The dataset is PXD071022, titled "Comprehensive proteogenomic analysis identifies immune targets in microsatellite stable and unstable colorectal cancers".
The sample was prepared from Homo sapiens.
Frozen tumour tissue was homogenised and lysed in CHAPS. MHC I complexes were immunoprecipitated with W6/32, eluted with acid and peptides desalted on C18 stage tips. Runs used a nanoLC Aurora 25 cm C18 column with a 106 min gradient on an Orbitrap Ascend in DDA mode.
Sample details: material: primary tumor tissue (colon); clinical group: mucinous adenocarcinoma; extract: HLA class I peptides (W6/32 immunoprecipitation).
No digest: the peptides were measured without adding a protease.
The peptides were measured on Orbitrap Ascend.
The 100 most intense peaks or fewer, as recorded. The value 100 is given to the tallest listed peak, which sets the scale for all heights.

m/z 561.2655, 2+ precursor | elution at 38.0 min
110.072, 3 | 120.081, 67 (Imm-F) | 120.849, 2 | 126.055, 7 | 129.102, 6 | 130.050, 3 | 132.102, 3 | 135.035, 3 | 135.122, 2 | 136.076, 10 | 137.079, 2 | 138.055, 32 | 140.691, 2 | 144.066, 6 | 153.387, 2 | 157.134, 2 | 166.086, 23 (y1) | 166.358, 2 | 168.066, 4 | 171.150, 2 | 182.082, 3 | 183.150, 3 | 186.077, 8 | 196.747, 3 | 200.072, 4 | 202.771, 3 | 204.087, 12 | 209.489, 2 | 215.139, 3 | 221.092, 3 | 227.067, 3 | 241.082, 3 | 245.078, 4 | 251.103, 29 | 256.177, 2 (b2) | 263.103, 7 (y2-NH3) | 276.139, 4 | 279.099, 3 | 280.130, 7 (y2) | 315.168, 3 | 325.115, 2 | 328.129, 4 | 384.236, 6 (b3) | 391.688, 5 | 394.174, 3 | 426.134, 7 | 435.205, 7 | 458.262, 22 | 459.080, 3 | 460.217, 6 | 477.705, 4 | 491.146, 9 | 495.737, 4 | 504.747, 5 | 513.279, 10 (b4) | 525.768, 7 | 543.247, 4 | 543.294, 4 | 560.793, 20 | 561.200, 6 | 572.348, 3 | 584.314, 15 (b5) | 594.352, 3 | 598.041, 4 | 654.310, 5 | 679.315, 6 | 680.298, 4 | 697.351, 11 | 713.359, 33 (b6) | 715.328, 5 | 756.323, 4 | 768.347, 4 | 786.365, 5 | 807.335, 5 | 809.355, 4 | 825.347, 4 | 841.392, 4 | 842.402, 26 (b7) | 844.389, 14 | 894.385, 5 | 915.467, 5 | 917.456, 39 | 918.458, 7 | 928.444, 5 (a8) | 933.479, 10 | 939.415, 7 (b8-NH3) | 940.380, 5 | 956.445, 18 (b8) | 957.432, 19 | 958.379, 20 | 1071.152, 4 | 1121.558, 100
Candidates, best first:
  RVQEAEENF: 99%
Modified residues: none; Chemical formula: C47H72N14O18; Calculated monoisotopic mass: 1120.5149 Da; Mass error: +1.4 ppm; Explained intensity: 27%; Backbone bonds with an ion: 7 of 8; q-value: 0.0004; From protein: Tetratricopeptide repeat protein 39A (TTC39A, Q5SRH9); Location: 520-528; Organism: Homo sapiens